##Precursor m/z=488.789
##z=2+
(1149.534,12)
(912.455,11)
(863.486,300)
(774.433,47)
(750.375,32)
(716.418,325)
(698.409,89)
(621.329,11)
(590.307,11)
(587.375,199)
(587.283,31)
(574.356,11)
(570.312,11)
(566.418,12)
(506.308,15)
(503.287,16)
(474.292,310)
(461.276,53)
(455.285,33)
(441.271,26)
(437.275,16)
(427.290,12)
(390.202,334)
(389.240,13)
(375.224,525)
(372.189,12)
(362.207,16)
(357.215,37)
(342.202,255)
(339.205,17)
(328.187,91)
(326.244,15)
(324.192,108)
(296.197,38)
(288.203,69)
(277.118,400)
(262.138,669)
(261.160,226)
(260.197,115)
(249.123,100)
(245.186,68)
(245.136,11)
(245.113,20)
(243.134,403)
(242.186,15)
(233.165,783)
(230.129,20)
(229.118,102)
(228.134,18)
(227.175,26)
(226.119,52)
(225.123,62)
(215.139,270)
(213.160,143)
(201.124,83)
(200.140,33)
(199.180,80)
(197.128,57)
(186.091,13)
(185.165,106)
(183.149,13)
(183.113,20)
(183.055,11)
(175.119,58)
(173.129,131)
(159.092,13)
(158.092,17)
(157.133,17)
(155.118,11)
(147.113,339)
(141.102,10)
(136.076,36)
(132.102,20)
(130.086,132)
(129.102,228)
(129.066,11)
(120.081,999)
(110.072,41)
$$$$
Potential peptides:
#1 IFEIVLDK 99%
Modifications: none
Formula: C47H77N9O13
Calculated mass: 975.5641 Da
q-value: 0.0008
Observed mass: 975.563 Da
Fragment annotation: 120.081 = imm. F, 129.102 = y1-H2O, 130.086 = y1-NH3, 147.113 = y1, 185.165 = IV-CO internal, 201.124 = LD-CO internal, 213.160 = IV internal, 215.139 = EI-CO internal, 225.123 = EI-H2O internal, 229.118 = LD internal, 233.165 = a2, 243.134 = EI internal, 245.113 = y2-NH3, 249.123 = FE-CO internal, 261.160 = b2, 262.138 = y2, 277.118 = FE internal, 324.192 = EIV-H2O internal, 326.244 = IVL internal, 328.187 = VLD internal, 342.202 = EIV internal, 357.215 = y3-H2O, 362.207 = a3, 372.189 = b3-H2O, 375.224 = y3, 390.202 = b3, 441.271 = IVLD internal, 455.285 = EIVL internal, 474.292 = y4, 503.287 = b4, 587.375 = y5, 698.409 = y6-H2O, 716.418 = y6, 863.486 = y7

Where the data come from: Organisms in this study: Spodoptera frugiperda and Trichoplusia ni. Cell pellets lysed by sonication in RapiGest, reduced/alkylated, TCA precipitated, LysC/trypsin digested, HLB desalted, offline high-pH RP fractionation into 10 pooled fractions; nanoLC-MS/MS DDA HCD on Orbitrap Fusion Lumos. Recorded for this sample: strain: Sf21; material: cells; extract: tryptic peptides, high pH reversed-phase prefractionated; method: MaxQuant Andromeda peak list, HCD FTMS. The digestion used trypsin. Note that fragments of known charge are reported as if singly charged.